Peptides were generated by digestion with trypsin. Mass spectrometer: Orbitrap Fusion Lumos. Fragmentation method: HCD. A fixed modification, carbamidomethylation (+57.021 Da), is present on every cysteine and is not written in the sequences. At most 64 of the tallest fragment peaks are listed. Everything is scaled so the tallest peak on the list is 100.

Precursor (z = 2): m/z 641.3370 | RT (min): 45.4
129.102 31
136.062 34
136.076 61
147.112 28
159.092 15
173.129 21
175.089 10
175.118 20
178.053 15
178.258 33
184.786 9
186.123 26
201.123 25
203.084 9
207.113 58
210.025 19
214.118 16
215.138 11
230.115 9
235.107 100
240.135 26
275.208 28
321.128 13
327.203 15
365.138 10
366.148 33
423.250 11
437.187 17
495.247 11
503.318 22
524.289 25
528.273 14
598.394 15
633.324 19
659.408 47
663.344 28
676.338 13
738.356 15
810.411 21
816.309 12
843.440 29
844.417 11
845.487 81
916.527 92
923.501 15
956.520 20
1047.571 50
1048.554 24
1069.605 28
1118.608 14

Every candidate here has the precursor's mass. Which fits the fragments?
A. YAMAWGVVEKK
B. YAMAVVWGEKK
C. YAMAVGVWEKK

A

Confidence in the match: very strong, 99%
What each peak is: y1-H2O (129.102), Y immonium (136.076), y1 (147.112), W immonium (159.092), internal-AM-CO (175.089), internal-AM (203.084), a2 (207.113), b2 (235.107), y2 (275.208), b3 (366.148), y7++ (423.250), b4 (437.187), y4 (503.318), y9++ (524.289), y6 (659.408), y7 (845.487), y8 (916.527), y9 (1047.571), y10 (1118.608)